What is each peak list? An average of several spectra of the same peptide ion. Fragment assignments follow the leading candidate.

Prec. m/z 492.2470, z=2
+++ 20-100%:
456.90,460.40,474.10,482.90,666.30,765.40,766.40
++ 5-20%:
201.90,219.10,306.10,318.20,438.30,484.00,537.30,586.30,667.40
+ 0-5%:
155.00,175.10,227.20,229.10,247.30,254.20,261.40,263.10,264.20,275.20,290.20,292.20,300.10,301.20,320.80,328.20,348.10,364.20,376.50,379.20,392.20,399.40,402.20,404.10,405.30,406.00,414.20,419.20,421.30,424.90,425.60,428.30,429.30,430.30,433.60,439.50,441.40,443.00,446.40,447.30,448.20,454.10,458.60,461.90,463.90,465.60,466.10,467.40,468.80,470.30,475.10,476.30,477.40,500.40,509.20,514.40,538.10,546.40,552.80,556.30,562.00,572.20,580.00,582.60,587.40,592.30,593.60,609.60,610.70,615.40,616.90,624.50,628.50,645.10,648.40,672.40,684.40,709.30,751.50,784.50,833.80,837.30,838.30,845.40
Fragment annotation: 275.20 y3 +GAK, 438.30 y4 +Y, 537.30 y5 +V, 666.30 y6 +E, 765.40 y7 +V, 456.90 y8(2+) +M[Oxidation], 219.10 b2 +AM[Oxidation], 318.20 b3 +V, 447.30 b4 +E, 546.40 b5 +V, 709.30 b6 +Y, 766.40 b7 +G, 421.30 y4-NH3, 648.40 y6-H2O, 667.40 y6 M+1
Peptide call: AM[Oxidation]VEVYGAK (secure)
Modifications: oxidation on M2
Elemental formula: C43H70N10O14S
Share of listed intensity explained: 48%
Cleavages seen: 7 of 8
Protein's organism: Schizosaccharomyces pombe
Residues the ladder does not order: A8-K9

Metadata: This one is from Schizosaccharomyces pombe. The method of fragmentation was CID. Fragments were measured at unit resolution, so match them within 0.5 m/z.